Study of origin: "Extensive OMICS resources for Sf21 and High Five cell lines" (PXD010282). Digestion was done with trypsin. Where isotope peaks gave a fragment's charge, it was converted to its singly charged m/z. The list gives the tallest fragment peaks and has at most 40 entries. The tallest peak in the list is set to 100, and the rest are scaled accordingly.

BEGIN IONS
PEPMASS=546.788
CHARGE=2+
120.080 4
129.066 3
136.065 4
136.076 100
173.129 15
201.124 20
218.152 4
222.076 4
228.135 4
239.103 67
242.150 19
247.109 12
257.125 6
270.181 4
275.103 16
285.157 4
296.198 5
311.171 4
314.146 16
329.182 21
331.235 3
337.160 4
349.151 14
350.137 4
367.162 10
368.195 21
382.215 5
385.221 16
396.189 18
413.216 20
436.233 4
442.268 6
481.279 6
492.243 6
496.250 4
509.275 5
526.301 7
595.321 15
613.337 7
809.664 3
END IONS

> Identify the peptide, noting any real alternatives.
AGQGVISLQYG - high

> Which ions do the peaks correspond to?
imm(Y) at 136.076 | y2 at 239.103 | internal-SLQ at 329.182 | b5 at 413.216 | internal-IS at 201.124 | internal-LQ at 242.150 | b5-NH3 at 396.189 | a5 at 385.221 | b4 at 314.146 | internal-IS-CO at 173.129 | b7-H2O at 595.321 | y3-H2O at 349.151 | y3 at 367.162 | b7 at 613.337 | b6 at 526.301 | b3 at 257.125 | internal-ISLQ at 442.268 | internal-SLQY at 492.243 | b6-NH3 at 509.275 | internal-GVI at 270.181 | internal-QGV at 285.157 | internal-SLQ-H2O at 311.171 | y3-NH3 at 350.137 | b2 at 129.066

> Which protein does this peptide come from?
Transgelin (LOC118264164, A0A2H1VJF7, Spodoptera frugiperda), residues 160 to 170 (other genes whose proteins hold it: 1).

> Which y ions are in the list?
y2 and y3.

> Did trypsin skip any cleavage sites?
It has none.

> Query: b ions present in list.
b2, b3, b4, b5, b6 and b7.